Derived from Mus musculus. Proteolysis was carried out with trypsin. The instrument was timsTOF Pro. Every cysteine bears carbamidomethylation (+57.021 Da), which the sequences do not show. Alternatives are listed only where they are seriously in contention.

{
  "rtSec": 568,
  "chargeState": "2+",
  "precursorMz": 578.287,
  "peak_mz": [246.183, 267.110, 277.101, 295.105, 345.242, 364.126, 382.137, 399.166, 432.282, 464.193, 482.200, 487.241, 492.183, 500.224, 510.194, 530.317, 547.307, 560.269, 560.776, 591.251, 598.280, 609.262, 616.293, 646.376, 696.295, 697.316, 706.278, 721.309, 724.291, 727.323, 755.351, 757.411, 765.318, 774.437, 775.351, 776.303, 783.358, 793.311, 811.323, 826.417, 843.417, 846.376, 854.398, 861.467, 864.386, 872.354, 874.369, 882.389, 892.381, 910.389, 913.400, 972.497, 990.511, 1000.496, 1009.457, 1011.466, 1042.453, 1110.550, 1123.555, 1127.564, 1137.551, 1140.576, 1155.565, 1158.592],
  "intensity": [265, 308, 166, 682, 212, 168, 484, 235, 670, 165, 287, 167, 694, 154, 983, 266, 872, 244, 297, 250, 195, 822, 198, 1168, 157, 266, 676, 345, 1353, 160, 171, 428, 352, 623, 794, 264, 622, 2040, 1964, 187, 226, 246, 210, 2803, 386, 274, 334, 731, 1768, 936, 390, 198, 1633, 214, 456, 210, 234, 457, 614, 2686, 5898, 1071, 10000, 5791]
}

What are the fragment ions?
246.183 [y_2] | 267.110 [a_2] | 295.105 [b_2] | 364.126 [b_3-H2O] | 382.137 [b_3] | 432.282 [y_4] | 482.200 [a_4] | 487.241 [y_9-NH3²⁺] | 492.183 [b_4-H2O] | 510.194 [b_4] | 547.307 [y_5] | 591.251 [b_5-H2O] | 609.262 [b_5] | 646.376 [y_6] | 696.295 [a_6] | 706.278 [b_6-H2O] | 724.291 [b_6] | 757.411 [y_7-NH3] | 774.437 [y_7] | 793.311 [b_7-H2O] | 811.323 [b_7] | 861.467 [y_8] | 892.381 [b_8-H2O] | 910.389 [b_8] | 972.497 [y_9-H2O] | 990.511 [y_9] | 1009.457 [b_9] | 1155.565 [parent]

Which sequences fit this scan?
1) [+27.9949]-HESQVDSVVK, 0.90